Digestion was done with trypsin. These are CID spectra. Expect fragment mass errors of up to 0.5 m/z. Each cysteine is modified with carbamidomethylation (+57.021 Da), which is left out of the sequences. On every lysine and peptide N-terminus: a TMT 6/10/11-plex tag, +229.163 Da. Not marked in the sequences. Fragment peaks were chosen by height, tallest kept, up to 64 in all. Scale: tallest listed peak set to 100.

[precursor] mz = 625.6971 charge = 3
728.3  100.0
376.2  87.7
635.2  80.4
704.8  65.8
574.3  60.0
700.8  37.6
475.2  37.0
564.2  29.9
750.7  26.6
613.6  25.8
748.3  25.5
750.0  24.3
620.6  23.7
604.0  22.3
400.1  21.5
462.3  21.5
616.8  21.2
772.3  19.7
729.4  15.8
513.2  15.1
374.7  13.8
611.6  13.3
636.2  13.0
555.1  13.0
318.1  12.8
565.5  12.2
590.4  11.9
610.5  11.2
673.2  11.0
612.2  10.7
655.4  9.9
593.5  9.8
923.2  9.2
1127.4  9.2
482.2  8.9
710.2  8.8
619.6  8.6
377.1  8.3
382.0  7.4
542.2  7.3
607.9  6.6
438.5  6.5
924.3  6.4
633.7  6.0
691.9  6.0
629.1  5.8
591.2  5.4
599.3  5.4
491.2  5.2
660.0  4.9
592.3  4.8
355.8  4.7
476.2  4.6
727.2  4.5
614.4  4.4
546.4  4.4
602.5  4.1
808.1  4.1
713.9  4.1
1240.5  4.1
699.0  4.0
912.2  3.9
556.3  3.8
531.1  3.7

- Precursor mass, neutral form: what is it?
  1874.069 Da, found by subtracting 1.00728 from the m/z and multiplying the difference by 3.

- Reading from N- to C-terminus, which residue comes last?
  Lysine [K].

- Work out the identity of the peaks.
  376.2 y1 +K, 475.2 y2 +V, 635.2 y3 +C, 318.1 y3^2, 748.3 y4 +L, 374.7 y4^2, 438.5 y5^2 +Q, 482.2 y6^2 +S, 574.3 y8^2 +PS, 542.2 b3 +QLA, 629.1 b4 +S, 728.3 b5 +V, 1127.4 b9, 564.2 b9^2, 1240.5 b10 +L, 620.6 b10^2, 700.8 b11^2 +C, 491.2 b8-H2O^2, 555.1 b9-H2O^2, 691.9 b11-H2O^2, 619.6 prec-H2O^3, 377.1 y1 iso1, 476.2 y2 iso1, 636.2 y3 iso1, 729.4 b5 iso1

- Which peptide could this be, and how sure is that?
  QLASVPSSQLCVK
Estimated confidence: 0.99

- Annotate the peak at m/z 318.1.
  At m/z 318.1: y3^2, corresponding to the last 3 residues (CVK), charge 2+.